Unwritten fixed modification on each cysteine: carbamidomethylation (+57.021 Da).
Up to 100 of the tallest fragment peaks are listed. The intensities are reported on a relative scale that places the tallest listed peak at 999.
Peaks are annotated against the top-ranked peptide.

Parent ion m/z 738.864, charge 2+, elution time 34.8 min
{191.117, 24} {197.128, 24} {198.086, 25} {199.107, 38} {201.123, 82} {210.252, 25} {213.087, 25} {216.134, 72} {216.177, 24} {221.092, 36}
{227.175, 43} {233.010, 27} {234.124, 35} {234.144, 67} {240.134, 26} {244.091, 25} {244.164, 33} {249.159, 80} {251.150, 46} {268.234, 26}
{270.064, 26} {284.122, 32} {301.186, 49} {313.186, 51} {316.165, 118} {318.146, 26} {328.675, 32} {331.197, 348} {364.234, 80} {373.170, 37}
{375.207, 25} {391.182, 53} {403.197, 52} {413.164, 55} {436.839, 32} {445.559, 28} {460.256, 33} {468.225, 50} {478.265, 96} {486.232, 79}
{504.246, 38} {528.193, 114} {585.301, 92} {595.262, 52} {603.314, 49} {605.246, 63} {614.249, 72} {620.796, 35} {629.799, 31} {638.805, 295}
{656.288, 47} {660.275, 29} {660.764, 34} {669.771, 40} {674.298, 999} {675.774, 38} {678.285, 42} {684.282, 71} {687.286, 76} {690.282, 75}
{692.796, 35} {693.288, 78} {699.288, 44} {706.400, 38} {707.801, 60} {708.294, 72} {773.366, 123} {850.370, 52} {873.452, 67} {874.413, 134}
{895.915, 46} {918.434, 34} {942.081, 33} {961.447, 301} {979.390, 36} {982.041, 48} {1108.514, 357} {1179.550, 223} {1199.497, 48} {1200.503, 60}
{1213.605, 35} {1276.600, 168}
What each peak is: 391.182 y3, 674.298 y6, 773.366 y7, 874.413 y8, 961.447 y9, 1108.514 y10, 1179.550 y11, 1276.600 y12, 638.805 y12++, 201.123 b2, 603.314 b6, 373.170 y3-H2O, 656.288 y6-H2O, 629.799 y12-H2O++, 585.301 b6-H2O, 197.128 VP internal, 284.122 PGE internal, 316.165 PAF internal, 403.197 PAFS internal, 413.164 PGEE internal, 504.246 PAFST internal, 528.193 PGEED internal
Best candidate: TVPAFSTVPGEEDK
Conf.: 99%
Close rivals: none
Modifications: none; Elemental formula: C65H101N15O24; Explained intensity: 53%; Source protein: Dihydrolipoamide acetyltransferase component of pyruvate dehydrogenase complex (CTHT_0009610, G0S0D3); Organism: Chaetomium thermophilum; Precursor neutral mass: 1475.713 Da; Stretches of unproven order: T1-V2, P9-E11, E12-K14

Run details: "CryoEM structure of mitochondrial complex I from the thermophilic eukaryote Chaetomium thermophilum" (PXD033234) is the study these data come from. Sample: Thermochaetoides thermophila. Conditions of this sample: material: purified mitochondrial complex I. Proteins were proteolysed with trypsin. Run on Orbitrap Fusion Lumos, fragmented with HCD.